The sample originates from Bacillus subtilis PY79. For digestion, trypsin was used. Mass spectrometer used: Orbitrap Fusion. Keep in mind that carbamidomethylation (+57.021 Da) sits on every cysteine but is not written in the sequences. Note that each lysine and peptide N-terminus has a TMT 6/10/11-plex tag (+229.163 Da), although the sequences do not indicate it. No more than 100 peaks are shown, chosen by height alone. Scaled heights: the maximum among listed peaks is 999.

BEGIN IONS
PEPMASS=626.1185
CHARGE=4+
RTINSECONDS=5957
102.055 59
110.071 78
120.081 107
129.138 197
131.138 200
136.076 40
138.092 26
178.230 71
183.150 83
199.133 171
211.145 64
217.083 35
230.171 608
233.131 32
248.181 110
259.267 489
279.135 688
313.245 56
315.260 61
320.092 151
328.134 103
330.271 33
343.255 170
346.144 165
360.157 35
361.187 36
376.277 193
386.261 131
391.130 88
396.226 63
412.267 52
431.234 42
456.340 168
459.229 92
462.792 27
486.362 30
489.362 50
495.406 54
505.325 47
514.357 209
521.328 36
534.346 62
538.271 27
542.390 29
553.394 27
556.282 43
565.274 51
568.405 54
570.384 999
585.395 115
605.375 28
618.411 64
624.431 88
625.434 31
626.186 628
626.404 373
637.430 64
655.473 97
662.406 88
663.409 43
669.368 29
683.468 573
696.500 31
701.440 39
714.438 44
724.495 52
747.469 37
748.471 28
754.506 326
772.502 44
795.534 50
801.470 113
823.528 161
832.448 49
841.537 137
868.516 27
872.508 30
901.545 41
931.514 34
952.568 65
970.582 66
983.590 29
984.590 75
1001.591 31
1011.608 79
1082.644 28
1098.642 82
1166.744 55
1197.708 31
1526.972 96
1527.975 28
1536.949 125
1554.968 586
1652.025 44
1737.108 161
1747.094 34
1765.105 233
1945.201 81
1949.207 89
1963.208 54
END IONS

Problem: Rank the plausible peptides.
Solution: ILNIASEAGVKPLPTM(ox)IPY (prob. 98%)

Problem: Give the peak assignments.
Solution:
ion	m/z
Imm-E	102.055
tag reporter	129.138
tag reporter	131.138
Imm-Y	136.076
int. PL-CO	183.150
int. PL	211.145
int. SE	217.083
tag ion	230.171
y2	279.135
a1	315.260
int. PTM(ox)-H2O	328.134
b1	343.255
int. PTM(ox)	346.144
b2	456.340
int. LPTM(ox)	459.229
int. GVK	514.357
a3	542.390
int. PLPTM(ox)	556.282
int. KPL	568.405
b3	570.384
int. AGVK	585.395
a4	655.473
int. PLPTM(ox)I	669.368
b4	683.468
b5	754.506
b6-H2O	823.528
b6	841.537
b7-H2O	952.568
b7	970.582
b9	1098.642
b10	1197.708
a11	1526.972
a11 M+1	1527.975
b11-H2O	1536.949
b11	1554.968
b12	1652.025
a13	1737.108
b13-H2O	1747.094
b13	1765.105
b15-H2O	1945.201
b15	1963.208

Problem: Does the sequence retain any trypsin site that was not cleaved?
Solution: There are none.